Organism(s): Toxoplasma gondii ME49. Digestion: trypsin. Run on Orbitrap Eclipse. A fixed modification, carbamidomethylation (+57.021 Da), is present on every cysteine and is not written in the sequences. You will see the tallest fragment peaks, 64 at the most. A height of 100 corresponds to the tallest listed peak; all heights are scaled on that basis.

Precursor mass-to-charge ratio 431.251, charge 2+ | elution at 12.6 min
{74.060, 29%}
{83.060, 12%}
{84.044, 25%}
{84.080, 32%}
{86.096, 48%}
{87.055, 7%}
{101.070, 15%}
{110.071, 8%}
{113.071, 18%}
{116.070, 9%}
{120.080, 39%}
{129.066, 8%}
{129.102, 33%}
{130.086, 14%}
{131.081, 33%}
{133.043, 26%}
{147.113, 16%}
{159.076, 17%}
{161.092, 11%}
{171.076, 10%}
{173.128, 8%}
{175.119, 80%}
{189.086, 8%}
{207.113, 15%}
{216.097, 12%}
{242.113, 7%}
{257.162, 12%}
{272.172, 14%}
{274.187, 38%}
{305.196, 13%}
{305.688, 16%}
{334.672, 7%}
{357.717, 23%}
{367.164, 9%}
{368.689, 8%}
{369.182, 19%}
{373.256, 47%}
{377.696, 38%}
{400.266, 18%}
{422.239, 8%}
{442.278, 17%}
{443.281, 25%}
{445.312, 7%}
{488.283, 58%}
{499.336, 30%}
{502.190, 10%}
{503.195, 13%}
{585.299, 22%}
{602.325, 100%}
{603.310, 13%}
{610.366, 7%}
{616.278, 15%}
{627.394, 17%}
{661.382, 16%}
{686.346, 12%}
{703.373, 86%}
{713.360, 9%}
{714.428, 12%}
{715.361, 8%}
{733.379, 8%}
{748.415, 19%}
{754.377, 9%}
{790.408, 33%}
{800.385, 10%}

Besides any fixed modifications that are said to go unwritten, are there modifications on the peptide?
No, none to report.

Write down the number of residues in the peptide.
Length: 7 residues.

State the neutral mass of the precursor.
That works out to 860.487 Da: (m/z − 1.00728) × 2.

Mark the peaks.
- Q-NH3 immonium, 84.044
- K-NH3 immonium, 84.080
- Q immonium, 101.070
- F immonium, 120.080
- y1, 175.119
- a2, 207.113
- y2, 272.172
- y5-NH3²⁺, 305.688
- y6²⁺, 357.717
- y3, 400.266
- y4, 499.336
- y5-NH3, 610.366
- y5, 627.394
- y6, 714.428

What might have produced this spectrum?
FSQVKPR
Probability: 0.99
Another precursor seems to contribute: ASTNDVVR, charge 2, m/z 431.23; its peaks: b2 159.076, y2 274.187, y3 373.256, y4 488.283, y5 602.325, y6 703.373, y7 790.408